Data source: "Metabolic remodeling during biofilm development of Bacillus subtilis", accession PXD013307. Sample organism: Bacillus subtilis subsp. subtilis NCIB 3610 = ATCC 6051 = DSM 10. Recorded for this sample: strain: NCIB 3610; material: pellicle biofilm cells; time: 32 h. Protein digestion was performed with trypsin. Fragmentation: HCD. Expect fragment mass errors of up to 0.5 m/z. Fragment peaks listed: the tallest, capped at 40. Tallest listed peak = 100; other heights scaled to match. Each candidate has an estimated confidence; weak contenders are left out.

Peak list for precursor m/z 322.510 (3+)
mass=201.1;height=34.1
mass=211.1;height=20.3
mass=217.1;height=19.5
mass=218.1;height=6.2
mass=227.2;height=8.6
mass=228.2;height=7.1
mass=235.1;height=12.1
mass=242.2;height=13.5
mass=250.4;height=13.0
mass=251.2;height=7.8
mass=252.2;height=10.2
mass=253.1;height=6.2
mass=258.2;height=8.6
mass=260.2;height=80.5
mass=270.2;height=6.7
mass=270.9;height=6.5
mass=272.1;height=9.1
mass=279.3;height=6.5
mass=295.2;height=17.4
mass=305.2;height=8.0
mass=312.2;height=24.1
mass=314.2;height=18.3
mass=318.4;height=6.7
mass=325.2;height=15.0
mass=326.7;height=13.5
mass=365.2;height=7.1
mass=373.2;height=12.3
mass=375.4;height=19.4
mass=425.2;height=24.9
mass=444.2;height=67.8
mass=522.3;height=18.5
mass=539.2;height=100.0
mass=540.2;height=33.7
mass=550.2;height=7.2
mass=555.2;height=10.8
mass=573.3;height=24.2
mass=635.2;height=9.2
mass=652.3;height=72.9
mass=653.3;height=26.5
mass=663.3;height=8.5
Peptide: SEPLNLHR (99%)
Formula: C41H68N14O13
Share of listed intensity explained: 46%
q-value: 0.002
From protein: N-acetylmuramic acid 6-phosphate etherase (murQ, Q45582)
Neutral mass: 964.508 Da
Order not fixed by the main ion series: S1-E2, H7-R8
Explained peaks:
mass=201.1;height=34.1 = none
mass=211.1;height=20.3 = none
mass=217.1;height=19.5 = b2
mass=218.1;height=6.2 = none
mass=227.2;height=8.6 = none
mass=228.2;height=7.1 = none
mass=235.1;height=12.1 = none
mass=242.2;height=13.5 = none
mass=250.4;height=13.0 = none
mass=251.2;height=7.8 = none
mass=252.2;height=10.2 = none
mass=253.1;height=6.2 = none
mass=258.2;height=8.6 = none
mass=260.2;height=80.5 = none
mass=270.2;height=6.7 = y4²⁺
mass=270.9;height=6.5 = none
mass=272.1;height=9.1 = none
mass=279.3;height=6.5 = none
mass=295.2;height=17.4 = y2-NH3
mass=305.2;height=8.0 = none
mass=312.2;height=24.1 = y2
mass=314.2;height=18.3 = b3
mass=318.4;height=6.7 = none
mass=325.2;height=15.0 = none
mass=326.7;height=13.5 = y5²⁺
mass=365.2;height=7.1 = none
mass=373.2;height=12.3 = none
mass=375.4;height=19.4 = y6²⁺
mass=425.2;height=24.9 = y3
mass=444.2;height=67.8 = none
mass=522.3;height=18.5 = none
mass=539.2;height=100.0 = y4
mass=540.2;height=33.7 = y4 isotope
mass=550.2;height=7.2 = none
mass=555.2;height=10.8 = none
mass=573.3;height=24.2 = none
mass=635.2;height=9.2 = none
mass=652.3;height=72.9 = y5
mass=653.3;height=26.5 = y5 isotope
mass=663.3;height=8.5 = none